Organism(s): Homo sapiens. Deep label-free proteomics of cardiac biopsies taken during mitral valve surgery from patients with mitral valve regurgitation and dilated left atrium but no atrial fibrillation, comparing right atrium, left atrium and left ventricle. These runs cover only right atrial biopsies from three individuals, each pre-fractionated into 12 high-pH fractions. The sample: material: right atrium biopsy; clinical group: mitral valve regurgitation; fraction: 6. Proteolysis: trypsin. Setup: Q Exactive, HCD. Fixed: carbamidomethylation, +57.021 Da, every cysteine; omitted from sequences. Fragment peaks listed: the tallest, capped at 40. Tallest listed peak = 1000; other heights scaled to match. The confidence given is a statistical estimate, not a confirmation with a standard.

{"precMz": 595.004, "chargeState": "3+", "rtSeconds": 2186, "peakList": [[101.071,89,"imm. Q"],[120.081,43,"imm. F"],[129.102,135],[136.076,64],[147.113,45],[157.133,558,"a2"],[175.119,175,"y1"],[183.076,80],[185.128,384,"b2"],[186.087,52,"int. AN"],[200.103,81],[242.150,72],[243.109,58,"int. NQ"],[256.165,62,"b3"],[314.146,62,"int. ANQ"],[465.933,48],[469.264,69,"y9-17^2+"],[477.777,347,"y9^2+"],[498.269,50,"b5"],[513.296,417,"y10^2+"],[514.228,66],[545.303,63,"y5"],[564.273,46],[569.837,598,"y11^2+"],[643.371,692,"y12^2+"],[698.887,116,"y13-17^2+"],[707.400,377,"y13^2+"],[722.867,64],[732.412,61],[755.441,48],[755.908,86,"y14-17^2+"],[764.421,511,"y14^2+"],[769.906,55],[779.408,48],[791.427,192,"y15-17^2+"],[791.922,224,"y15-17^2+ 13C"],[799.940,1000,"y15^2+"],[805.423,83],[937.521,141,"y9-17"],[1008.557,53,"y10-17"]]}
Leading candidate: ALANQFLAPGRVPTTAR
Confidence in the match: almost certain, 99%
Modifications: none
Molecular formula: C79H131N25O22
Calculated monoisotopic mass: 1781.9901 Da
Intensity explained: 87%
Bonds covered: 9 of 16
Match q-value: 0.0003
Protein match: Vesicle transport protein USE1 (USE1, Q9NZ43)
Location: 84-100
Species: Homo sapiens
Measured neutral mass: 1781.990 Da
Order taken from the database: A1-L2, P9-V12, P13-A16